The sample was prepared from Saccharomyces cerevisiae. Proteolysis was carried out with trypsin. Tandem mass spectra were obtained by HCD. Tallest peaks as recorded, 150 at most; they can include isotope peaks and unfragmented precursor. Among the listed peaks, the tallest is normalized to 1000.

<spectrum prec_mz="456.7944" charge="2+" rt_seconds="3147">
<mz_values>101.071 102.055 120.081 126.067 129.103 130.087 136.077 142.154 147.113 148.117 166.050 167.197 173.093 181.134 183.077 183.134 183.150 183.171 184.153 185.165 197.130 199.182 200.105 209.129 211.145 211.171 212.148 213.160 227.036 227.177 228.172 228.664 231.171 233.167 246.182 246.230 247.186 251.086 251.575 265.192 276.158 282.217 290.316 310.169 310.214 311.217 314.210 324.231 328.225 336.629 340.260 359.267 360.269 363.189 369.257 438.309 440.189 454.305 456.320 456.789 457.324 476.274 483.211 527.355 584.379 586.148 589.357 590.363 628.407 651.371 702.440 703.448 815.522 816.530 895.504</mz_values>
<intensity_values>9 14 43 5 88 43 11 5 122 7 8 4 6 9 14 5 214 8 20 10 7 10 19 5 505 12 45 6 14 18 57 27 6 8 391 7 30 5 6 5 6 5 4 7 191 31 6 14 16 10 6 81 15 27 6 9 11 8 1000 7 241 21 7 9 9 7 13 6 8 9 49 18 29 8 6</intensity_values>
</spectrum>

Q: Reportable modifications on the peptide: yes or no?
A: Modifications to report: none.

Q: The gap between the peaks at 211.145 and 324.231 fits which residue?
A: Gap: 113.086 | Match: leucine or isoleucine (L/I) | Residue mass: 113.084

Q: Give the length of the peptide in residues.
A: 8 amino acid residues.

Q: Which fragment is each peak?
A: 147.113: y1 +K, 276.158: y2 +E, 363.189: y3 +S, 476.274: y4 +L, 589.357: y5 +L, 702.440: y6 +L, 815.522: y7 +L, 211.145: b2 +PL, 324.231: b3 +L, 129.103: y1-18, 130.087: y1-17, 183.150: a2, 199.182: LL-28 internal, 227.177: LL internal, 314.210: LLS internal, 340.260: LLL internal, 102.055: imm. E, 148.117: y1 13C, 184.153: a2 13C, 212.148: b2 13C, 590.363: y5 13C, 703.448: y6 13C, 816.530: y7 13C

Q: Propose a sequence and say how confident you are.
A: PLLLLSEK (99%)

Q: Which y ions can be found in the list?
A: y1, y2, y3, y4, y5, y6 and y7.